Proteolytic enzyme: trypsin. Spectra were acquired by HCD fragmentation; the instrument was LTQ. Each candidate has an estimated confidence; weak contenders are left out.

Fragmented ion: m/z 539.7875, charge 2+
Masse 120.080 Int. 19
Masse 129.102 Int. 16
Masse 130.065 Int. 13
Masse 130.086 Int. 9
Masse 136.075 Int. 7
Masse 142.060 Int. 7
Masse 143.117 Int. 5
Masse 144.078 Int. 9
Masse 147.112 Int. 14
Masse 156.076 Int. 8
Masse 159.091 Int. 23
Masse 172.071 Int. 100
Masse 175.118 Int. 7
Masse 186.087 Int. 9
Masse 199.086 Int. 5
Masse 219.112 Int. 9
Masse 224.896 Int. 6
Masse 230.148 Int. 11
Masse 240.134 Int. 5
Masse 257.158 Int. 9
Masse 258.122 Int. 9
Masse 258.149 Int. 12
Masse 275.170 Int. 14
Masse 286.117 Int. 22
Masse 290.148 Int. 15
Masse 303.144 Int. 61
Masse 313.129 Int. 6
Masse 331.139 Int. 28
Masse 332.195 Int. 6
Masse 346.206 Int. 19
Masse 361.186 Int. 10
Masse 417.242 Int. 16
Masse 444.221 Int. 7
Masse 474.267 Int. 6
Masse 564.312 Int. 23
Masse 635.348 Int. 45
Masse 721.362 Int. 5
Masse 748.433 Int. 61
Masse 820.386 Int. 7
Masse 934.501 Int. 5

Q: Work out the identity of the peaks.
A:
immonium F: 120.080
y(1)-H2O: 129.102
y(1)-NH3: 130.086
y(1): 147.112
immonium W: 159.091
AF internal: 219.112
y(2)-H2O: 257.158
y(2): 275.170
AFA internal: 290.148
a(2): 303.144
b(2)-H2O: 313.129
b(2): 331.139
LAF internal: 332.195
y(3): 346.206
AFAA internal: 361.186
y(4): 417.242
b(3): 444.221
y(5): 564.312
y(6): 635.348
y(7): 748.433
y(8): 934.501

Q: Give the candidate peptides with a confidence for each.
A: (cam)-SWLAFAAQK (confidence 85%)

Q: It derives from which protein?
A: 5-methyltetrahydropteroyltriglutamate--homocysteine methyltransferase 1 (MS1, O50008), residues 349 to 357; number of other genes with the same peptide: 8.

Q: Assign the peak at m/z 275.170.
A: For m/z 275.170, the assignment is y(2): the last 2 residues (QK), charge 1+.

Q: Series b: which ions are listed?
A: b2 and b3.